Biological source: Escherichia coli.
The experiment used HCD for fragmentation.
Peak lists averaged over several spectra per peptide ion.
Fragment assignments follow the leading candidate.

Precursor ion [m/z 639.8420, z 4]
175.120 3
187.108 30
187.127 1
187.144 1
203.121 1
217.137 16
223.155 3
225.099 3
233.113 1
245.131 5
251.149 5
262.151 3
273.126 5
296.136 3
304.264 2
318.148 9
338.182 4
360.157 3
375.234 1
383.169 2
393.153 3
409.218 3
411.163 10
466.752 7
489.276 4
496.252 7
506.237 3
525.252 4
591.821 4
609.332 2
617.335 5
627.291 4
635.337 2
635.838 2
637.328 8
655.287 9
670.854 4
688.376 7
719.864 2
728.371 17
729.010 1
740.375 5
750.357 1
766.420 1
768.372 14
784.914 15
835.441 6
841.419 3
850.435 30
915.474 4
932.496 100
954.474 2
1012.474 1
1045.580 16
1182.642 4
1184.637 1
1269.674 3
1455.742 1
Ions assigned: y1 +R (175.120), y2 +S (262.151), y3 +I (375.234), y4 +N (489.276), y5 +Q (617.335), y6 +A (688.376), y7 +F (835.441), y8 +P (932.496), y8++ (466.752), y9 +L (1045.580), y10 +H (1182.642), y10++ (591.821), y11 +S (1269.674), y11++ (635.337), y12++ +A (670.854), y13 +D (1455.742), y13++ (728.371), y14++ +I (784.914), y7-H2O++ (409.218), y8-NH3 (915.474), y13-NH3++ (719.864), b12-NH3++ (635.838), int. SV (187.108), int. PF-CO (217.137), int. HL-CO (223.155), int. SH (225.099), int. PF (245.131), int. HL (251.149), int. ASH (296.136), int. SHL (338.182), int. DASH (411.163)
Sequence: VRSGVRSVM(+15.99)IDASHLPFAQNISR, probability 0.99
Backbone bonds with an ion: 14 of 22
Protein's organism: Escherichia coli